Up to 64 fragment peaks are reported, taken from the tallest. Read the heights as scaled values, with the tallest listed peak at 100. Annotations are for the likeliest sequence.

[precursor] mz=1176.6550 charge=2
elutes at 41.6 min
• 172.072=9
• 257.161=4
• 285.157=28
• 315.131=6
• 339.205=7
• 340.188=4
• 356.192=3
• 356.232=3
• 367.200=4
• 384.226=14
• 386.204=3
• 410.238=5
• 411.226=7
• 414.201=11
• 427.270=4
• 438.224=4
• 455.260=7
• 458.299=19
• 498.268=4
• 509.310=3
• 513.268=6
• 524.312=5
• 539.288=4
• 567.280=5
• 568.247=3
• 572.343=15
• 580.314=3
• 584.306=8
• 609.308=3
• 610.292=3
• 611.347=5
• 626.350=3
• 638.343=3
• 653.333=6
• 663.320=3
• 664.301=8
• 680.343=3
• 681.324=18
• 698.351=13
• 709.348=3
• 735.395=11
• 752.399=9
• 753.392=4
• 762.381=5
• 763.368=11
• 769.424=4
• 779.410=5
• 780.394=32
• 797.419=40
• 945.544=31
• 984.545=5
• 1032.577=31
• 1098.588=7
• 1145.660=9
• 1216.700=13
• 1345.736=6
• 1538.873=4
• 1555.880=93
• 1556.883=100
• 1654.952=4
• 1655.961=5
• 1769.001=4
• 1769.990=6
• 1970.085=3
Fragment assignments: 172.072 b2; 257.161 a3; 285.157 b3; 315.131 AEN internal; 340.188 PLE internal; 356.232 a4; 367.200 b4-17; 384.226 b4; 411.226 PLEA internal; 414.201 VAEN internal; 427.270 a5; 455.260 b5; 458.299 y4; 524.312 PLEAI internal; 567.280 b6-17; 572.343 y5; 584.306 b6; 611.347 PLEAIS internal; 680.343 b7-18; 681.324 b7-17; 698.351 b7; 769.424 a8; 779.410 b8-18; 780.394 b8-17; 797.419 b8; 945.544 y8; 1032.577 y9; 1145.660 y10; 1216.700 y11; 1345.736 y12; 1555.880 y14; 1556.883 y14 13C; 1654.952 y15; 1655.961 y15 13C; 1769.001 y16; 1769.990 y16 13C
Proposed peptide: GNLVAENVPLEAISPLYNPTIK
Estimated probability: 0.99
Competing matches: none found
PTMs: none
Chemical formula: C107H174N26O33
Precursor mass error: +9.3 ppm
Matched intensity: 80%
Bond coverage: 14 of 21

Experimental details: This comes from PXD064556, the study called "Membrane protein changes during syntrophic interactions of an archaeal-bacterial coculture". The study's record names Nitratidesulfovibrio vulgaris str. Hildenborough and Methanococcus maripaludis S2. Sample conditions: material: whole cells; medium: CCMA medium, anaerobic, 37 °C; time: stationary phase. The proteins had been digested by trypsin. Fragment spectra were generated by HCD and measured on Orbitrap Exploris 480.